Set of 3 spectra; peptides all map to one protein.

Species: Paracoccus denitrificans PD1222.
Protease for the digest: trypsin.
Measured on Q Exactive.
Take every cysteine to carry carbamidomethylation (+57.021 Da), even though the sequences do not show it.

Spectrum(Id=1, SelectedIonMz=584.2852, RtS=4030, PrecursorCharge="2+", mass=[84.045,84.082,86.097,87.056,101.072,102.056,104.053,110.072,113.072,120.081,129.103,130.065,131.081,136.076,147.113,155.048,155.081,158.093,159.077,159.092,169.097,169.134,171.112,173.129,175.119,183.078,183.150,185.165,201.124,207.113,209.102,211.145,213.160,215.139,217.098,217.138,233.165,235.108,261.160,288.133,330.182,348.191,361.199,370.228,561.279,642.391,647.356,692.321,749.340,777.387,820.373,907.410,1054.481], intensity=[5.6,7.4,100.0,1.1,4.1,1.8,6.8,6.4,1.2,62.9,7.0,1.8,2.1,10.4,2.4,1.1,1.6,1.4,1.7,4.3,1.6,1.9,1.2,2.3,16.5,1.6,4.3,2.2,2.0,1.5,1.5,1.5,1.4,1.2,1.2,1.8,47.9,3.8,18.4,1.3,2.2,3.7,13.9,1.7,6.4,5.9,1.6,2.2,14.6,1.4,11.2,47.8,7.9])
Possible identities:
- IFSAGMAEWR (confidence 99%)
Assignments: 84.045 imm E-H2O, 86.097 imm L/I, 102.056 imm E, 104.053 imm M, 120.081 imm F, 131.081 internal-SA-CO, 158.093 y1-NH3, 159.077 internal-SA, 159.092 imm W, 175.119 y1, 207.113 internal-FS-CO, 217.098 internal-FS-H2O, 233.165 a2, 235.108 internal-FS, 261.160 b2, 330.182 b3-H2O, 348.191 b3, 361.199 y2, 561.279 y4, 692.321 y5, 749.340 y6, 820.373 y7, 907.410 y8, 1054.481 y9

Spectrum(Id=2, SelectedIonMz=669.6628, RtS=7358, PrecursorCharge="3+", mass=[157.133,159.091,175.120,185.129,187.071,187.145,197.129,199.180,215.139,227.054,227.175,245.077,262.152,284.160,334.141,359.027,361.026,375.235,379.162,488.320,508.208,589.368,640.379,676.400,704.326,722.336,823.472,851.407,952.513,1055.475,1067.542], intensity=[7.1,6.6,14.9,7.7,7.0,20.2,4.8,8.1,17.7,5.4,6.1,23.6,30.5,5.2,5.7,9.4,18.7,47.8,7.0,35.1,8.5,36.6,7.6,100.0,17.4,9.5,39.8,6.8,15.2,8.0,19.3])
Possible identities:
- ITGGYETFADEFSTILSR (confidence 99%)
Assignments: 175.120 y1, 187.071 internal-AD, 187.145 a2, 197.129 b2-H2O, 199.180 internal-IL-CO, 215.139 b2, 227.175 internal-IL, 245.077 internal-DE, 262.152 y2, 334.141 internal-FAD, 375.235 y3, 379.162 internal-TGGY, 488.320 y4, 589.368 y5, 676.400 y6, 704.326 b7-H2O, 722.336 b7, 823.472 y7, 952.513 y8, 1055.475 b10, 1067.542 y9

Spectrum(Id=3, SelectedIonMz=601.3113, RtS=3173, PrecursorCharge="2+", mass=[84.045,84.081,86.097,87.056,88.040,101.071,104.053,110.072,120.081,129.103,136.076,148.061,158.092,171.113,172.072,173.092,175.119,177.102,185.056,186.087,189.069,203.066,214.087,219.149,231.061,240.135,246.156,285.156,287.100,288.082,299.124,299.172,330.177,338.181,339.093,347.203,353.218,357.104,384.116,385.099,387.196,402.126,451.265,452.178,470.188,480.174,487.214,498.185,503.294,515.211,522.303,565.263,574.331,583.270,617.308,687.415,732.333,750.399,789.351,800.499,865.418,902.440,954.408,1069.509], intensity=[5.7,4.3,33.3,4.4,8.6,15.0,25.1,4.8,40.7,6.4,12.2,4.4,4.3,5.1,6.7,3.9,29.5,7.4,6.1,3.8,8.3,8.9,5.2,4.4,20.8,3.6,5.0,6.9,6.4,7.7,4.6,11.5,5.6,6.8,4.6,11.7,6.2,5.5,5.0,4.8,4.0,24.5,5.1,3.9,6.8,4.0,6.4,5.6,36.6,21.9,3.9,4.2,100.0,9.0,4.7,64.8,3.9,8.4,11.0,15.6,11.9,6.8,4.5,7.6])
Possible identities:
- DDGNLIAGVTAR (confidence 99%)
Assignments: 86.097 imm L/I, 87.056 imm N, 88.040 a1, 158.092 y1-NH3, 172.072 internal-GN, 173.092 internal-TA, 175.119 y1, 203.066 a2, 231.061 b2, 246.156 y2, 285.156 internal-GNL, 287.100 internal-DGN, 288.082 b3, 330.177 y3-NH3, 347.203 y3, 384.116 b4-H2O, 385.099 b4-NH3, 402.126 b4, 487.214 a5, 498.185 b5-NH3, 503.294 y5, 515.211 b5, 574.331 y6, 687.415 y7, 800.499 y8
Another precursor seems to contribute: MGFDNNALYR (2+, m/z 600.78): 189.069 b2, 338.181 y2, 451.265 y3, 522.303 y4, 865.418 y7, 1069.509 y9

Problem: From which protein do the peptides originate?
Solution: Tol-Pal system protein TolQ (tolQ, A1AZV1).

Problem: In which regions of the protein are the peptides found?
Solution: IFSAGMAEWR (89-98), DDGNLIAGVTAR (103-114), ITGGYETFADEFSTILSR (209-226).

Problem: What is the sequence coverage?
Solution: They cover 40 of 231 residues (17%).